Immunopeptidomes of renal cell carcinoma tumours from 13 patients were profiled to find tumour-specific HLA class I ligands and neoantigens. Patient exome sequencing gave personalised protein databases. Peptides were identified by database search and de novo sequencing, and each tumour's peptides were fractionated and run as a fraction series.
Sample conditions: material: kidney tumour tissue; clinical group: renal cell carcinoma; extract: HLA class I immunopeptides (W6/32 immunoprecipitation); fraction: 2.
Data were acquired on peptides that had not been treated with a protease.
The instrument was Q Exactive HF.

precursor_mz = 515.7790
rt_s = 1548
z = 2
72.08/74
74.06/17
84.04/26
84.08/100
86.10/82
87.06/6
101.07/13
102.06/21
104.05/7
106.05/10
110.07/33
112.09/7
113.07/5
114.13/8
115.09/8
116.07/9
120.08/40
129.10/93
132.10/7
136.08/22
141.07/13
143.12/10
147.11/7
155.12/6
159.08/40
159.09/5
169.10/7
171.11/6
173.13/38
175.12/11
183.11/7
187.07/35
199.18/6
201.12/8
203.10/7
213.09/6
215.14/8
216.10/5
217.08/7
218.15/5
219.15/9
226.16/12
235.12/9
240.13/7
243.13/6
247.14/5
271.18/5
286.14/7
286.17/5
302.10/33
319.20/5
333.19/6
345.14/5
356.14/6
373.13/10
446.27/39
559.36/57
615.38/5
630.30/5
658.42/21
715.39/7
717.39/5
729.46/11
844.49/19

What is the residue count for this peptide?
Residue count: 10.

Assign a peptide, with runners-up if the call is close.
* GEDAVISARL, probability 0.99

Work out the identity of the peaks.
m/z 86.10: imm L/I
m/z 72.08: imm V
m/z 559.36: y5
m/z 159.08: a2
m/z 446.27: y4
m/z 187.07: b2
m/z 302.10: b3
m/z 84.04: imm E-H2O
m/z 658.42: y6
m/z 102.06: imm E
m/z 844.49: y8
m/z 729.46: y7
m/z 373.13: b4
m/z 132.10: y1
m/z 286.14: DAV internal
m/z 112.09: imm R-NH3
m/z 271.18: y2-NH3
m/z 345.14: a4

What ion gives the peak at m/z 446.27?
m/z 446.27 is identified as y4, representing the last 4 residues (SARL), charge 1+.